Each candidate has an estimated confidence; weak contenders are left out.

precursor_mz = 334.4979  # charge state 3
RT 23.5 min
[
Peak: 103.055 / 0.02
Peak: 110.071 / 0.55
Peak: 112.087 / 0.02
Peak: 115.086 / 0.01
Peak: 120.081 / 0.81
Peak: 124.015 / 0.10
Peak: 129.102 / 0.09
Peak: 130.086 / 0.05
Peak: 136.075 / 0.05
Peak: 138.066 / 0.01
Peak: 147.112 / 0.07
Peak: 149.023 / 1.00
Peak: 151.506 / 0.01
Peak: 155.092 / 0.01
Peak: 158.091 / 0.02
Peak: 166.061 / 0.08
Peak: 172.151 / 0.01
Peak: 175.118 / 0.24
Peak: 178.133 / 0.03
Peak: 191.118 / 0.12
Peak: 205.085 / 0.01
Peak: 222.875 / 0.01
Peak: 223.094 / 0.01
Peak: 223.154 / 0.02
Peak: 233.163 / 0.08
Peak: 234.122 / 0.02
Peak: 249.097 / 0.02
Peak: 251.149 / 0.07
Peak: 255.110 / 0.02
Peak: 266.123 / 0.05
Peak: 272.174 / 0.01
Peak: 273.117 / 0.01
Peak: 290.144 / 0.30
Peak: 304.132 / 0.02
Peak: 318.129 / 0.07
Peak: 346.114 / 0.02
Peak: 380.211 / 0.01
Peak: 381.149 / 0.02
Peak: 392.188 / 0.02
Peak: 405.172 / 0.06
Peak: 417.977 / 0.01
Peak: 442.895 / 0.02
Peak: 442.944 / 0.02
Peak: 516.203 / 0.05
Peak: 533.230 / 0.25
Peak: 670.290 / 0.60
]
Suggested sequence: AFIHQDDR [very high]
PTMs: none | Elemental formula: C43H64N14O14 | Theoretical neutral mass: 1000.4726 Da | Precursor mass error: -0.8 ppm | Share of listed intensity explained: 63% | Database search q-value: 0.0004 | Protein match: Uncharacterized protein (HMPREF9195_01741, A0AA87TEA3) | Position in protein: 174-181 | Neutral mass: 1000.472 Da | Stretches of unproven order: A1-F2
Assignments: 120.081 -> F immonium, 670.290 -> y5, 110.071 -> H immonium, 290.144 -> y2, 533.230 -> y4, 175.118 -> y1, 191.118 -> a2, 251.149 -> int IH, 405.172 -> y3, 266.123 -> int HQ, 516.203 -> y4-NH3, 112.087 -> R-NH3 immonium, 381.149 -> int HQD, 392.188 -> y6^2, 223.154 -> int IH-CO, 158.091 -> y1-NH3, 273.117 -> y2-NH3

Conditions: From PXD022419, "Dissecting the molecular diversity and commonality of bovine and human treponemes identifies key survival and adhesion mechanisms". Experimental condition: material: cell pellet. The peptides result from digestion with trypsin. Instrument | Q Exactive.